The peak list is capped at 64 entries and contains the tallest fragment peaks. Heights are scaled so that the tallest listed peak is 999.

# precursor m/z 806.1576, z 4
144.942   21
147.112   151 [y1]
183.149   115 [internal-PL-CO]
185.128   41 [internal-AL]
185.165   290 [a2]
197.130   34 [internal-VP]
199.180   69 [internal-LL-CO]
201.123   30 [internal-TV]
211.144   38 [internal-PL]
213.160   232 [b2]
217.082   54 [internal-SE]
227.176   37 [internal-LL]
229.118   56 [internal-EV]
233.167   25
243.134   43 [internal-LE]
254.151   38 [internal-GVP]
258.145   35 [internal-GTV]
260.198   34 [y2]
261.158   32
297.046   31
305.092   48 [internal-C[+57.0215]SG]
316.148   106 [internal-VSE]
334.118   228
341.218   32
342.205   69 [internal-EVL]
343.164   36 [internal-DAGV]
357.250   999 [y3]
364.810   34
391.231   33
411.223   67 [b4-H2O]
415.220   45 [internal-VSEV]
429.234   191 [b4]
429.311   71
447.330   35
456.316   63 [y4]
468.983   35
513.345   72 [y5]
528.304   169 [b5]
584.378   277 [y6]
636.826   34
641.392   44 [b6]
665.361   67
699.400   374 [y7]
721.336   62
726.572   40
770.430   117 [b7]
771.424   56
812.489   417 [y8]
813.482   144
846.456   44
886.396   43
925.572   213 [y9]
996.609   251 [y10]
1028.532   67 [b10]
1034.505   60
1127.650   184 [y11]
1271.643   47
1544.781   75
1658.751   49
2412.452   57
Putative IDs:
#1 IVSEVLESNGSSSMGTVC[+57.0215]SGIMALLDAGVPLK, 99%
Modifications: carbamidomethylation on C18
Error: -0.5 ppm
Intensity explained: 79%
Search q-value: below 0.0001
Organism: Bdellovibrio bacteriovorus
Precursor neutral mass: 3220.601 Da
Order not fixed by the main ion series: I1-V2, S3-E4, S8-G10, S11-I21

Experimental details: Recorded for this sample: organism: Bdellovibrio bacteriovorus; material: cells; extract: whole cell extract; method: Q Exactive, HCD, 120 min gradient. Proteins were cut into peptides with trypsin. For these spectra the fragmentation method was HCD.